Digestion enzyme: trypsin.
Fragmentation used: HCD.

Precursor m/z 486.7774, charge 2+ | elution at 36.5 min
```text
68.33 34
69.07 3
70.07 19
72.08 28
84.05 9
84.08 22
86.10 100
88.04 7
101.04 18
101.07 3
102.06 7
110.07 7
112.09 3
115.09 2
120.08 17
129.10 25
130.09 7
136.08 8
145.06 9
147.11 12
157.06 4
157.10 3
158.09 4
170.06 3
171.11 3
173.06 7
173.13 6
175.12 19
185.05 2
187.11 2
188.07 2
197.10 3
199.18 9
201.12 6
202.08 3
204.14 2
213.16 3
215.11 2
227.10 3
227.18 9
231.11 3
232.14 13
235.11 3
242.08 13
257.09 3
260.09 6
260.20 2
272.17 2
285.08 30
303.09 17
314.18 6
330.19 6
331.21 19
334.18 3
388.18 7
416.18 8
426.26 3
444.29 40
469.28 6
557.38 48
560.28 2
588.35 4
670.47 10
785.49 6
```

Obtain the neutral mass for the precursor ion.
Multiplying (m/z − 1.00728) by 2 gives a neutral mass of 971.540 Da.

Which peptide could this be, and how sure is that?
1. (+43.01)-GSDIIIVGR (confidence 99%)

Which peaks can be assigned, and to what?
- 86.10: imm. L/I
- 557.38: y5
- 444.29: y4
- 285.08: b3-18
- 72.08: imm. V
- 129.10: int(VG-28)
- 331.21: y3
- 175.12: y1
- 101.04: b1
- 303.09: b3
- 232.14: y2
- 199.18: int(II-28)
- 227.18: int(II)
- 416.18: b4
- 88.04: imm. D
- 388.18: a4
- 314.18: y3-17
- 785.49: y7
- 158.09: y1-17
- 157.10: int(VG)
- 112.09: imm. R-17
- 213.16: int(IV)
- 170.06: b2-18
- 188.07: b2
- 215.11: y2-17

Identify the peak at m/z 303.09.
You are looking at b3 at m/z 303.09, which corresponds to the first 3 residues (GSD), charge 1+.

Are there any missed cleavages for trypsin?
No.